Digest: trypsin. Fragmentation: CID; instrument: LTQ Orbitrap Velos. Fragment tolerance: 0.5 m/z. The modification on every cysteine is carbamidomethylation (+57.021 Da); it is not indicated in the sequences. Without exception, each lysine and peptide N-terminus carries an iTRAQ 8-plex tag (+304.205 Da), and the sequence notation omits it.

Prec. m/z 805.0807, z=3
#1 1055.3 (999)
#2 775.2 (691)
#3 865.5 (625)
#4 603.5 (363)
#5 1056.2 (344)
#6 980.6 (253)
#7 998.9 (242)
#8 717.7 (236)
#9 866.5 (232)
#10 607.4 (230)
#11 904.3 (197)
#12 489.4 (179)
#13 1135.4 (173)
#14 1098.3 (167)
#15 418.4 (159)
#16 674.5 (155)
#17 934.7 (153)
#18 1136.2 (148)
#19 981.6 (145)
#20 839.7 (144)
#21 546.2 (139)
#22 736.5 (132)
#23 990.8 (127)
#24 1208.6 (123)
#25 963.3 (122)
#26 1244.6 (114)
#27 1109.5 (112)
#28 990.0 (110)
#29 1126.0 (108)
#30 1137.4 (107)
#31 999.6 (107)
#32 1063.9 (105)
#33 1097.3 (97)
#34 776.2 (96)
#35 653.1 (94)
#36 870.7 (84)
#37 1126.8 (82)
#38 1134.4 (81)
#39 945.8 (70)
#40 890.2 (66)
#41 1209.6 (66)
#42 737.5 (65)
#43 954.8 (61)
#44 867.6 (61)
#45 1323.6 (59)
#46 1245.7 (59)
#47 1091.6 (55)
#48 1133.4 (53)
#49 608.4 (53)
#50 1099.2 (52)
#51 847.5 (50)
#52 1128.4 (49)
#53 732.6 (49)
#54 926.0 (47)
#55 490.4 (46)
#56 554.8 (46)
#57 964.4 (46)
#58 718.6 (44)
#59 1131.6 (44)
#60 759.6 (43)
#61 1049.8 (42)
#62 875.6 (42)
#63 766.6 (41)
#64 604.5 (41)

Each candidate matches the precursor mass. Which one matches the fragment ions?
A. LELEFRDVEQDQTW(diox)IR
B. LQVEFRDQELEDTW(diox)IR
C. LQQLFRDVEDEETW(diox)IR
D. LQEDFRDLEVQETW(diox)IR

Option: C; peptide: LQQLFRDVEDEETW(diox)IR.

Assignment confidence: 85%
Marked peaks: 418.4: b1, 489.4: y3-NH3, 490.4: y3-NH3 iso1, 603.5: b7(2+), 607.4: y4, 608.4: y4 iso1, 653.1: b8(2+), 674.5: b3, 717.7: b9(2+), 736.5: y5, 737.5: y5 iso1, 775.2: b10(2+), 839.7: b11(2+), 847.5: y6-H2O, 865.5: y6, 866.5: y6 iso1, 870.7: y13(2+), 904.3: b12(2+), 934.7: b5 or y14(2+), 954.8: b13(2+), 980.6: y7, 981.6: y7 iso1, 998.9: y15(2+), 1063.9: b14(2+), 1091.6: y8-H2O, 1109.5: y8, 1208.6: y9, 1209.6: y9 iso1, 1323.6: y10